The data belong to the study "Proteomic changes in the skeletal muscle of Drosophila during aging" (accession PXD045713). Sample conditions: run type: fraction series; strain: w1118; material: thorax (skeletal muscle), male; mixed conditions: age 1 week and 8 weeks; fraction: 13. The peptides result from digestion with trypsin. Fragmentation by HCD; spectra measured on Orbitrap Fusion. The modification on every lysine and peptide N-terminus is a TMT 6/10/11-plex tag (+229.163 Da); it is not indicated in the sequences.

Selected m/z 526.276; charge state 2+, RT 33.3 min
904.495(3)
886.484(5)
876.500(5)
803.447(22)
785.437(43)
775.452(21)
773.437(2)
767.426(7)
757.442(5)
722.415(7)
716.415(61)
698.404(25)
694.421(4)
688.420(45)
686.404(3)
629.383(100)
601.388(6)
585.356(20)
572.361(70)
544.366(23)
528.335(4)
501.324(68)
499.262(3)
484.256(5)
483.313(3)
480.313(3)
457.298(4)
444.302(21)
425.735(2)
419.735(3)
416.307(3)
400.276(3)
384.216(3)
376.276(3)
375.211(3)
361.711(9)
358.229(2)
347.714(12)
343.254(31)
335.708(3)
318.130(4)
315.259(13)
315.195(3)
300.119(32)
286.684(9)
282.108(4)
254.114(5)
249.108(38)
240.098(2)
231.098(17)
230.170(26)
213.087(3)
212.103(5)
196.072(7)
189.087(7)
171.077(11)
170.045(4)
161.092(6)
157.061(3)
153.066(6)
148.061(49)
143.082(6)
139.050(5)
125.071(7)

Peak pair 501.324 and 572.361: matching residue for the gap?
The observed gap, 71.037, agrees with the residue mass of alanine (A), 71.037.

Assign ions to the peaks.
148.061 = y1; 249.108 = y2; 343.254 = b1; 444.302 = b2; 501.324 = b3; 572.361 = b4; 629.383 = b5; 716.415 = b6; 803.447 = b7; 904.495 = b8; 231.098 = y2-H2O; 318.130 = y3-H2O; 483.313 = b3-H2O; 698.404 = b6-H2O; 785.437 = b7-H2O; 886.484 = b8-H2O; 315.259 = a1; 416.307 = a2; 544.366 = a4; 601.388 = a5; 688.420 = a6; 775.452 = a7; 876.500 = a8; 161.092 = internal ST-CO; 171.077 = internal ST-H2O; 189.087 = internal ST; 230.170 = tag ion

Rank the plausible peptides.
LTGAGSSTE
Reliability: 99%

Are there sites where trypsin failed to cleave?
No missed cleavages.

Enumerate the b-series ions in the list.
b1, b2, b3, b4, b5, b6, b7 and b8.

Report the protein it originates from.
GEO09602p1 (BcDNA:RH34302, Q9VDL5), residues 59 to 67.

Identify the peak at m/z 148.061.
The peak at m/z 148.061 comes from y1, that is, the last residue (E), charge 1+.